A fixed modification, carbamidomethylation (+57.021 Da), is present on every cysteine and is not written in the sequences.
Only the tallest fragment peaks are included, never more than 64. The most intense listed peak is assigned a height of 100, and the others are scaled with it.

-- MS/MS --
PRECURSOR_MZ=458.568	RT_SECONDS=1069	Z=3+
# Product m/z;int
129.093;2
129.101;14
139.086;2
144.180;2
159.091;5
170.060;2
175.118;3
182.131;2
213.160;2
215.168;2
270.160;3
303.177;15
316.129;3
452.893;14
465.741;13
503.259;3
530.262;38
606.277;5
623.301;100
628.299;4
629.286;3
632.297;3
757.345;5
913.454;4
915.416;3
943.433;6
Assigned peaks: 623.301 = y10^2, 530.262 = y9^2, 303.177 = y2, 452.893 = p-NH3^3, 465.741 = y8^2, 159.091 = imm(W), 913.454 = y8-NH3, 503.259 = y4, 632.297 = y5, 316.129 = int WE, 175.118 = y1
Candidate sequences: {"KWEAAREAEQR": "99%"}
Modifications: none; Formula: C58H92N20O19; Bonds covered: 7 of 10; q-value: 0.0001; Protein: HLA class I histocompatibility antigen, B alpha chain (HLA-B, P01889); Residues: 170-180; Taxon: Homo sapiens; Neutral mass: 1372.682 Da

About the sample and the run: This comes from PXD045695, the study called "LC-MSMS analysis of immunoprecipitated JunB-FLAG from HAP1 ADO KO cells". Organism(s): Homo sapiens. Flag-Trap immunoprecipitation of JUNB-FLAG, on-bead reduction (DTT), alkylation (chloroacetamide), overnight Arg-C digestion, C18 desalting; nanoLC (Ultimate 3000, EASY-spray) coupled to Orbitrap Eclipse, label-free DDA. The sample: strain: HAP1; material: cells; genotype: ADO knockout, transfected with JUNB-FLAG plasmid; health: chronic myelogenous leukemia derived cell line; treatment: non-targeting control siRNA; dose: 25 nM siRNA; medium: IMDM; extract: JUNB-FLAG immunoprecipitation (Flag-Trap), Arg-C digest. Spectra were acquired by HCD fragmentation; the instrument was Orbitrap Eclipse.